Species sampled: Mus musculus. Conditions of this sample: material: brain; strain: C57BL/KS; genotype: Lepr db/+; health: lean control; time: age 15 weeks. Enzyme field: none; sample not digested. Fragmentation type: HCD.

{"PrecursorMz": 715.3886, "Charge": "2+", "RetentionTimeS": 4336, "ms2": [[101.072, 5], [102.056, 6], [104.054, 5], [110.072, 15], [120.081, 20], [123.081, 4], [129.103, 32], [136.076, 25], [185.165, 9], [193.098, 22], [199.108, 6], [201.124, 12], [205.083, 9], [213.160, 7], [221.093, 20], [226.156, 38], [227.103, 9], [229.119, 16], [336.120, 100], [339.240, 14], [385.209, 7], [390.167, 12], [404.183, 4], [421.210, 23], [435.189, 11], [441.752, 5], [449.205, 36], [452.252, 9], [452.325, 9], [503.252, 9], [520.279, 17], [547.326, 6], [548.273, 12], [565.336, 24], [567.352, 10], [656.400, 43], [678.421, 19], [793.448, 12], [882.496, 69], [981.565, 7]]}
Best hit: GYDLVPEPKIIDA (confidence 99%)
Modifications: none
Formula: C66H104N14O21
Precursor mass error: +8.8 ppm
Share of listed intensity explained: 80%
Protein match: Cytochrome c oxidase subunit 5A, mitochondrial (Cox5a, P12787)
Taxon: Mus musculus
Neutral mass: 1428.763 Da
Order not shown by the fragments: G1-Y2, P6-E7, P8-I11, D12-A13
Marked peaks:
- 102.06: imm. E
- 136.08: imm. Y
- 185.17: internal LV-CO
- 193.10: a2
- 199.11: internal PE-CO
- 201.12: internal DL-CO
- 205.08: y2
- 213.16: internal LV
- 221.09: b2
- 226.16: internal PK
- 227.10: internal PE
- 229.12: internal DL
- 336.12: b3
- 339.24: internal PKI
- 421.21: a4
- 441.75: y8^2
- 449.21: b4
- 452.25: internal PEPK
- 452.33: internal PKII
- 520.28: a5
- 548.27: b5
- 565.34: internal PEPKI
- 567.35: internal PKIID
- 656.40: y6
- 678.42: internal PEPKII
- 882.50: y8
- 981.57: y9